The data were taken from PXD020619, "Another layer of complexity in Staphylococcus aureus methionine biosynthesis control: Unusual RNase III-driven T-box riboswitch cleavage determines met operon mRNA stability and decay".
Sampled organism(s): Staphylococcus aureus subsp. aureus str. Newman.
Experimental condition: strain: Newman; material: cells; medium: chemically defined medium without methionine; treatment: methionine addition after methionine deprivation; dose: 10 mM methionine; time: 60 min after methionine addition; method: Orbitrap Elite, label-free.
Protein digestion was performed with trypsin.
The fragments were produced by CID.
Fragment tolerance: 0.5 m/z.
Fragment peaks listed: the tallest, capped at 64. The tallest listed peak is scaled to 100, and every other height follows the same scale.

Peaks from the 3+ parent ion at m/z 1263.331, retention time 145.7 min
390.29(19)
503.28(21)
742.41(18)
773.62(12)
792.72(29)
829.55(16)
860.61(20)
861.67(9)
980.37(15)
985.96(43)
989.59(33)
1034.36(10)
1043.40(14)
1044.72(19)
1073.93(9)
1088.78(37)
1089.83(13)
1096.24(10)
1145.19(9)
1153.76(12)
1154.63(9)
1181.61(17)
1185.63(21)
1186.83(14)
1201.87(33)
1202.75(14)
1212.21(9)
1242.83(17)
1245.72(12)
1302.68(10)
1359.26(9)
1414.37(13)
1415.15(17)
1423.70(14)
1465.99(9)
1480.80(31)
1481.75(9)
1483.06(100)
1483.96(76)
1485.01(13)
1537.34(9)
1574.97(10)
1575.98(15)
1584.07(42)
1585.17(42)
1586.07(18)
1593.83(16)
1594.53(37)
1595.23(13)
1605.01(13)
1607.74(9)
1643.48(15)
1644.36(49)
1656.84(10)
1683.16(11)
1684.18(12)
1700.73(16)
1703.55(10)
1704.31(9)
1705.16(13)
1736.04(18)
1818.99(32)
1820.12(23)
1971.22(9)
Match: (+26.02)-EYAIVNLDQLNKFEDGTEVTPALLVESGVVKNEK, probability 0.85; or anything else, probability 0.15
Cleavages seen: 16 of 33
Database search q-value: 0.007
Protein: Large ribosomal subunit protein uL15 (rplO, A6QJ73)
Species: Staphylococcus aureus
Peak annotations:
- 390.29: y3 or b3
- 503.28: b4
- 773.62: y7
- 792.72: y15 2+
- 829.55: b7
- 860.61: y8
- 861.67: y8 iso1
- 980.37: b17-H2O 2+
- 985.96: y19 2+
- 989.59: y9
- 1034.36: y20-H2O 2+
- 1043.40: y20 2+
- 1044.72: b18-H2O 2+ or a9
- 1088.78: y10
- 1089.83: y10 iso1
- 1096.24: y30 3+
- 1153.76: b20 2+
- 1181.61: y22 2+
- 1185.63: b10
- 1201.87: y11
- 1202.75: y11 iso1
- 1302.68: y24 2+
- 1465.99: y14-NH3
- 1483.06: y14
- 1483.96: y14 iso1
- 1574.97: b13
- 1584.07: y15
- 1585.17: y15 iso1
- 1593.83: y29 2+
- 1643.48: y30 2+
- 1683.16: y16
- 1684.18: y16 iso1
- 1818.99: b15
- 1820.12: b15 iso1